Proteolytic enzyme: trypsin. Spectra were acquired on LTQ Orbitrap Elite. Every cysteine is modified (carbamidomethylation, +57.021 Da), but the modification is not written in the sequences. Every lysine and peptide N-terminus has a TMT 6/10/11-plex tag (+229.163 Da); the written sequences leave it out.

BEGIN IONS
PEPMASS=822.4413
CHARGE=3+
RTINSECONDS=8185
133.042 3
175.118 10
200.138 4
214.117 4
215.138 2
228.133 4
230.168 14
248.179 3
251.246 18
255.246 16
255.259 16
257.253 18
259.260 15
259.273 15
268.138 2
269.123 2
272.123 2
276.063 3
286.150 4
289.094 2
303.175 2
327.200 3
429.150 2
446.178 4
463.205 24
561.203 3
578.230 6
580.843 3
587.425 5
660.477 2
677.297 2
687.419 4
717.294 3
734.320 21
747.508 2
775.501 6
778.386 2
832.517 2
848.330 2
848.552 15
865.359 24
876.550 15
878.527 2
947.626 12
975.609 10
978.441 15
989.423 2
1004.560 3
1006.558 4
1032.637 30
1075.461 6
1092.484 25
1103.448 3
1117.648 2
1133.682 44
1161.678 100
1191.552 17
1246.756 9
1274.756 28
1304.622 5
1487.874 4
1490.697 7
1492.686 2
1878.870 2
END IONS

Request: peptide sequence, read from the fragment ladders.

For precursor m/z 822.4413 and charge 3+: neutral mass 2464.302 Da.

We read the y series from the C-terminus, starting from water plus a proton (19.018):
y1 175.118: +156.100 = R
y2 303.175: +128.057 = Q
y3 463.205: +160.030 = C(+57.02)
y4 578.230: +115.025 = D
y5 677.297: +99.067 = V
y6 734.320: +57.023 = G
y7 865.359: +131.039 = M
y8 978.441: +113.082 = L/I
y9 1092.484: +114.043 = N
y10 1191.552: +99.068 = V
y ion 1490.697: +299.145 = a gap, perhaps L/I + W
From the last y ion to the whole peptide (MH+): 974.61 = an unresolved gap

The b series is read from the N-terminus and starts from a proton (1.007):
b1 587.425: +586.418 = K(+229.16) with the terminal +229.16
b3 775.501: +188.076 = a gap, perhaps G + M, or S + T
b4 876.550: +101.049 = T
b5 975.609: +99.059 = V
b6 1032.637: +57.028 = G
b7 1161.678: +129.041 = E
b8 1274.756: +113.078 = L/I
b10 1487.874: +213.118 = a gap, perhaps G + R, or N + V

These steps get as far as K[188.076]TVGELVNLMGVDCQR, leaving the gaps open. L is written for L/I.

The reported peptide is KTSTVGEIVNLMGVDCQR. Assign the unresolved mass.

188.076 = TS (calculated 188.080)
Whole peptide: calculated 2464.318 Da, measured 2464.302.

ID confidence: very strong, 99%
Annotated peaks:
y(1) +R	175.118
y(2) +Q	303.175
y(3) +C	463.205
y(4) +D	578.230
y(5) +V	677.297
y(6) +G	734.320
y(7) +M	865.359
y(8) +L	978.441
y(9) +N	1092.484
y(10) +V	1191.552
y(13) +GEI	1490.697
b(1) +K	587.425
b(3) +TS	775.501
b(4) +T	876.550
b(5) +V	975.609
b(6) +G	1032.637
b(7) +E	1161.678
b(8) +I	1274.756
b(9)++ +V	687.419
b(10) +N	1487.874
y(2)-NH3	286.150
y(3)-NH3	446.178
y(4)-NH3	561.203
y(6)-NH3	717.294
y(7)-NH3	848.330
y(9)-NH3	1075.461
a(2)	660.477
a(3)	747.508
a(4)	848.552
a(5)	947.626
a(7)	1133.682
internal NL-CO	200.138
internal VN	214.117
internal NL	228.133
internal GVD	272.123
internal DC	276.063
internal CQ	289.094
internal IVN	327.200
Imm-C(cam)	133.042
intact tag	230.168